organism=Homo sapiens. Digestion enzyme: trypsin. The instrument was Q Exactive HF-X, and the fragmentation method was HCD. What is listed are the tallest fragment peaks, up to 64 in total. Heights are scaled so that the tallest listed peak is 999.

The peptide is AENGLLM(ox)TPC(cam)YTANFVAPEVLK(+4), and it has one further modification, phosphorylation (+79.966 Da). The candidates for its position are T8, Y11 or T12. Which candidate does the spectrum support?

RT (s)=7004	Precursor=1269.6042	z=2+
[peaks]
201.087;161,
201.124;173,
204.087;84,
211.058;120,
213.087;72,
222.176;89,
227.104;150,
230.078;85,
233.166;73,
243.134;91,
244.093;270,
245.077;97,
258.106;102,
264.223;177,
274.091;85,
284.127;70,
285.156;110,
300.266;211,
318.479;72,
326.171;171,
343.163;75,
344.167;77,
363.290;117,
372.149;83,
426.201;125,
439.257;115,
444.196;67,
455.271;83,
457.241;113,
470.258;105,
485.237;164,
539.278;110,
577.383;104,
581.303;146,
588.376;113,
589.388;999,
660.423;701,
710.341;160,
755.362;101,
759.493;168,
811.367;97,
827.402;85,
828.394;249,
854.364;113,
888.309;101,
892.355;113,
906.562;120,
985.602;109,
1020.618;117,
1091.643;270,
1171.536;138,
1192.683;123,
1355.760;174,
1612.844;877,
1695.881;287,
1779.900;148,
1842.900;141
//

Localization to T8 is in line with y12 at 1355.760 and y14 at 1612.844; localization to Y11 is not. It is T8, and not T12, that fits y11 at 1192.683, y12 at 1355.760 and y14 at 1612.844. The location is T8: AENGLLM(ox)T(ph)PC(cam)YTANFVAPEVLK(+4).

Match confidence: 99%
Fragment matches: 589.388 (y5), 1612.844 (y14), 660.423 (y6), 1695.881 (y15-H3PO4), 1091.643 (y10), 244.093 (int EN), 828.394 (b8-H3PO4), 264.223 (y2), 1355.760 (y12), 326.171 (int PEV), 759.493 (y7), 485.237 (b5), 201.087 (b2), 227.104 (int PE), 1842.900 (y16-H3PO4), 1192.683 (y11), 906.562 (y8), 363.290 (y3), 439.257 (int PEVL), 457.241 (a5), 285.156 (int NGL), 372.149 (b4)